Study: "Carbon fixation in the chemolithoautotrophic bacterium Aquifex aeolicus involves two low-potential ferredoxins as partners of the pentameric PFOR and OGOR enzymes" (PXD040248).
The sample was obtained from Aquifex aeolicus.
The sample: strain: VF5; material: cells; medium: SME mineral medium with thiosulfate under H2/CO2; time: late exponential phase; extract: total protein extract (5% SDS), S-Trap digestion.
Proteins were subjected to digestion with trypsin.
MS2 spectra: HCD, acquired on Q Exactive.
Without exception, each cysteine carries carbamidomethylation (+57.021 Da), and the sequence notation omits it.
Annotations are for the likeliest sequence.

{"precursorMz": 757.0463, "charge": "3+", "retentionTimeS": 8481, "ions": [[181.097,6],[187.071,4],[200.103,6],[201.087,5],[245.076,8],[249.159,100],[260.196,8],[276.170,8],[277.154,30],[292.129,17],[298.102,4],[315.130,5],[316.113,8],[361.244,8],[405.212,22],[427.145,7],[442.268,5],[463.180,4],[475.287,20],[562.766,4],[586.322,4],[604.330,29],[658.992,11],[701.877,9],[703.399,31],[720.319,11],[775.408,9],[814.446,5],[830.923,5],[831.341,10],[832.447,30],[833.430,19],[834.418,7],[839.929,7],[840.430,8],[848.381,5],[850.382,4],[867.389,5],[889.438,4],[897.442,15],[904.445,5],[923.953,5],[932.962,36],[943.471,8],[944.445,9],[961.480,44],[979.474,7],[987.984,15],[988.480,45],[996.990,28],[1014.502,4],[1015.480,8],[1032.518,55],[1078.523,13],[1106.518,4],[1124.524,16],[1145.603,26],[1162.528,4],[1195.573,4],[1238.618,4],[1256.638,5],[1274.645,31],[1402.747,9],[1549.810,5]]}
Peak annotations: 260.196 y2 +IK, 361.244 y3 +T, 475.287 y4 +N, 604.330 y5 +E, 703.399 y6 +V, 832.447 y7 +E, 961.480 y8 +E, 1032.518 y9 +A, 1145.603 y10 +L, 1274.645 y11 +E, 1402.747 y12 +K, 701.877 y12^2, 1549.810 y13 +F, 775.408 y13^2, 839.929 y14^2 +E, 897.442 y15^2 +D, 932.962 y16^2 +A, 996.990 y17^2 +Q, 1078.523 y18^2 +Y, 277.154 b2 +LY, 405.212 b3 +Q, 720.319 b6 +ADE, 867.389 b7 +F, 1124.524 b9 +KE, 562.766 b9^2, 586.322 y5-H2O, 943.471 y8-H2O, 1014.502 y9-H2O, 1256.638 y11-H2O, 830.923 y14-H2O^2, 923.953 y16-H2O^2, 987.984 y17-H2O^2, 988.480 y17-NH3^2, 1106.518 b9-H2O, 249.159 a2, 187.071 AD internal, 200.103 QA internal, 201.087 AE internal, 245.076 DE internal, 276.170 FK internal, 292.129 YQ internal, 298.102 ADE-H2O internal, 315.130 QAD internal, 316.113 ADE internal, 442.268 KELA internal, 463.180 ADEF internal, 840.430 y14^2+i
First choice: LYQADEFKELAEEVENTIK
Probability: 99%
Monoisotopic mass: 2268.1162 Da | Mass error: +0.4 ppm | Intensity explained: 87% | Bonds covered: 17 of 18 | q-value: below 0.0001 | Precursor neutral mass: 2268.117 Da | Order not fixed by the main ion series: I18-K19